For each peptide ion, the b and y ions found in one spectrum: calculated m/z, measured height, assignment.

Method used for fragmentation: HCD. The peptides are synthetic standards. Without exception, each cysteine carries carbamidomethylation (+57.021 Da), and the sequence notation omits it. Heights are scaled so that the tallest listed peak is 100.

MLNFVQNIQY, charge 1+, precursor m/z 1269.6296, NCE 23
#1 1088.556=28 [b9]
#2 1025.505=4 [y8]
#3 960.497=100 [b8]
#4 911.462=3 [y7]
#5 847.413=26 [b7]
#6 764.394=5 [y6]
#7 733.370=21 [b6]
#8 665.325=28 [y5]
#9 605.312=14 [b5]
#10 537.267=2 [y4]
#11 506.243=7 [b4]
#12 423.224=1 [y3]
#13 359.175=3 [b3]
#14 310.140=2 [y2]

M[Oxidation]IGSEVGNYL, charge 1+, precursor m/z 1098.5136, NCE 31
#1 967.419=16 [b9]
#2 804.356=21 [b8]
#3 694.341=8 [y6]
#4 633.291=37 [b6]
#5 565.298=27 [y5]
#6 534.223=83 [b5]
#7 405.180=41 [b4]
#8 318.148=85 [b3]
#9 295.165=22 [y2]
#10 261.127=100 [b2]

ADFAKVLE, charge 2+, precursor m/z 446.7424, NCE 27
#1 821.440=24 [y7]
#2 745.424=21 [b7]
#3 706.413=87 [y6]
#4 632.340=34 [b6]
#5 559.345=100 [y5]
#6 533.272=8 [b5]
#7 488.308=34 [y4]
#8 411.224=2 [y7++]
#9 405.177=10 [b4]
#10 360.213=3 [y3]
#11 353.710=35 [y6++]
#12 334.140=14 [b3]
#13 261.145=13 [y2]
#14 187.071=62 [b2]
#15 148.060=59 [y1]

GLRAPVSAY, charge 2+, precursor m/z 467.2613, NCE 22
#1 763.410=2 [y7]
#2 752.441=100 [b8]
#3 681.404=41 [b7]
#4 607.309=2 [y6]
#5 594.372=31 [b6]
#6 536.271=2 [y5]
#7 398.251=2 [b4]
#8 376.724=31 [b8++]
#9 341.206=6 [b7++]
#10 340.150=10 [y3]
#11 327.214=3 [b3]
#12 297.690=1 [b6++]
#13 253.118=27 [y2]
#14 182.081=72 [y1]

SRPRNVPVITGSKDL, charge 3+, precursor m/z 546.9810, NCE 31
#1 754.421=16 [b14++]
#2 733.409=5 [y7]
#3 698.401=5 [y13++]
#4 696.907=89 [b13++]
#5 632.860=100 [b12++]
#6 620.325=5 [y6]
#7 589.344=32 [b11++]
#8 560.833=16 [b10++]
#9 510.309=16 [b9++]
#10 453.767=5 [b8++]
#11 247.129=32 [y2]
#12 132.102=5 [y1]

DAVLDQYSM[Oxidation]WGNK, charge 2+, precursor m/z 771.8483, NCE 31
#1 1257.557=42 [y10]
#2 1144.473=68 [y9]
#3 1029.446=21 [y8]
#4 901.387=42 [y7]
#5 805.373=2 [b7]
#6 738.324=38 [y6]
#7 678.816=2 [y11++]
#8 651.292=11 [y5]
#9 629.282=3 [y10++]
#10 515.227=3 [y8++]
#11 514.251=6 [b5]
#12 504.257=25 [y4]
#13 399.224=11 [b4]
#14 318.177=22 [y3]
#15 286.140=100 [b3]
#16 261.156=7 [y2]
#17 187.071=70 [b2]
#18 147.113=13 [y1]

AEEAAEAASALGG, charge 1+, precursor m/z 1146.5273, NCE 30
#1 901.390=7 [b10]
#2 830.353=31 [b9]
#3 743.321=59 [b8]
#4 672.284=100 [b7]
#5 601.246=66 [b6]
#6 472.204=65 [b5]
#7 401.167=66 [b4]
#8 330.130=58 [b3]
#9 201.087=41 [b2]

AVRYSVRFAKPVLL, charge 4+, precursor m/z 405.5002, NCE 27
#1 687.904=20 [b12++]
#2 646.890=40 [y11++]
#3 589.843=76 [b10++]
#4 577.309=2 [b5]
#5 565.358=9 [y10++]
#6 525.796=12 [b9++]
#7 521.842=8 [y9++]
#8 516.652=100 [y13+++]
#9 496.633=27 [b13+++]
#10 490.277=6 [b4]
#11 483.629=67 [y12+++]
#12 458.938=64 [b12+++]
#13 441.307=2 [y4]
#14 431.596=13 [y11+++]
#15 425.916=51 [b11+++]
#16 416.743=8 [b7++]
#17 393.565=4 [b10+++]
#18 327.214=8 [b3]
#19 245.186=24 [y2]
#20 171.113=7 [b2]
#21 164.111=2 [b3++]
#22 132.102=76 [y1]